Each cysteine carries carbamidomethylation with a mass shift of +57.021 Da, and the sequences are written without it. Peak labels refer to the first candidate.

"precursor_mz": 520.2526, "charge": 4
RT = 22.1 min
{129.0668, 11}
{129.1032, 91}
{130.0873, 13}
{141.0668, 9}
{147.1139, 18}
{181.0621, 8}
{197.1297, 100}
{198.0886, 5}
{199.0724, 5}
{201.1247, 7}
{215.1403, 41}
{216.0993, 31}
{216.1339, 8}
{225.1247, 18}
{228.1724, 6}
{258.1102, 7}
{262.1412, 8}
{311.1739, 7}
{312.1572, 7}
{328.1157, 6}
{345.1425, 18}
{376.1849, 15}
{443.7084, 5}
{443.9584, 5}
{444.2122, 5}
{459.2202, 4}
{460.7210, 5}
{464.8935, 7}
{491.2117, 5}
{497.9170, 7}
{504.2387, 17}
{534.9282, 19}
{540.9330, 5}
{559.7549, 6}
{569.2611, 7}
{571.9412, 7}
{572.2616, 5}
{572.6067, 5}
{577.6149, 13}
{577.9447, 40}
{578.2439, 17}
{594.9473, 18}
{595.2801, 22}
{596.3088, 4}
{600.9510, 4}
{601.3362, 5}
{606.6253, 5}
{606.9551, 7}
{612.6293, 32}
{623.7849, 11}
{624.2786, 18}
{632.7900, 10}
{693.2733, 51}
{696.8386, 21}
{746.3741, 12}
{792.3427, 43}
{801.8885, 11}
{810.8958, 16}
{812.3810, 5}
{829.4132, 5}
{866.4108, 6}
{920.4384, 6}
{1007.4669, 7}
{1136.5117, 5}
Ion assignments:
- 129.10: y1-H2O
- 693.27: y6
- 792.34: y7
- 215.14: a2
- 612.63: y16+++
- 216.10: internal SQ
- 696.84: y12++
- 345.14: internal SQE
- 225.12: b2-H2O
- 624.28: y11-NH3++
- 147.11: y1
- 578.24: y5
- 504.24: y9++
- 810.90: y14++
- 376.18: y3
- 130.09: y1-NH3
- 746.37: y13++
- 801.89: y14-H2O++
- 623.78: y11-H2O++
- 632.79: y11++
- 216.13: internal SK
- 262.14: y2
- 569.26: b5-H2O
- 497.92: y13+++
- 1007.47: y9
- 201.12: internal LS
- 312.16: b3-H2O
- 258.11: internal QE
- 464.89: y12+++
- 228.17: internal VK
- 559.75: y10-H2O++
- 866.41: y15-NH3++
- 920.44: y8
- 460.72: y8++
- 1136.51: y10
- 540.93: y14+++
- 198.09: internal SQ-H2O
- 444.21: internal SQEV
- 491.21: y4
Call: ELSQEVKQESKVDSDNDK [99%]
Modifications: none
Elemental formula: C84H140N24O37
Bond coverage: 15 of 17
Measured neutral mass: 2076.981 Da

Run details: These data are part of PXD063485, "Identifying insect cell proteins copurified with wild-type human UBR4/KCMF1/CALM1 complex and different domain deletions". The sample is from Trichoplusia ni. Sample details: strain: High Five cells; material: purified recombinant human UBR4/KCMF1/CALM1 complex with copurified insect proteins; extract: HisTrap affinity and size-exclusion purification. Protein digestion was performed with trypsin. Measured on Orbitrap Exploris 480 (HCD).